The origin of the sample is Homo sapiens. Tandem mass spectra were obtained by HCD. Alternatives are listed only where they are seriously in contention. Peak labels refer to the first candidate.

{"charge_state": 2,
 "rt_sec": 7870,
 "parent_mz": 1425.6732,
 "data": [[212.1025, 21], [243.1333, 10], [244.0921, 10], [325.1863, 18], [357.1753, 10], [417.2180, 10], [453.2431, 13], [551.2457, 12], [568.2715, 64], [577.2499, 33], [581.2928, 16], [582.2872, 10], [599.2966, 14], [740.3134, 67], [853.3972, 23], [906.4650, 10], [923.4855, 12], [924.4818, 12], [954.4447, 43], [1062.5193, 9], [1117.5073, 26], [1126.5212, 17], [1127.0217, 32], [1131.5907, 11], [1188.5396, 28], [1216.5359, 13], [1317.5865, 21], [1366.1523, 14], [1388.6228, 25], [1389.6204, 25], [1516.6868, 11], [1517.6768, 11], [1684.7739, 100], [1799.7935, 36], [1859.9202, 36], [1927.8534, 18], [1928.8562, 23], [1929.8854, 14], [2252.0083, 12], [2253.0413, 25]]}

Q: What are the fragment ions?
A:
y3 +QNR: 417.22
y4 +C(cam): 577.25
y5 +Y: 740.31
y6 +I: 853.40
y7 +T: 954.44
y8 +Y: 1117.51
y9 +A: 1188.54
y10 +E: 1317.59
y11 +A: 1388.62
y12 +Q: 1516.69
y14 +PA: 1684.77
y15 +D: 1799.79
y16 +Q: 1927.85
y19^2 +PNI: 1126.52
b2 +EL: 243.13
b5 +LNE: 599.30
b8 +PNI: 923.49
b5-H2O: 581.29
internal PN: 212.10
internal NE: 244.09
internal PNI: 325.19
internal LNE: 357.18
internal PNIQ: 453.24
internal PNIQD: 568.27
b8 13C: 924.48
y19^2 13C: 1127.02
y11 13C: 1389.62
y16 13C: 1928.86

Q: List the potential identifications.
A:
1. ELLNEPNIQDPAQAEAYTIYC(cam)QNR	very high, 99%

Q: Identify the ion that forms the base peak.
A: The peak at m/z 1684.7739 is y14: the last 14 residues (PAQAEAYTIYCQNR), charge 1+.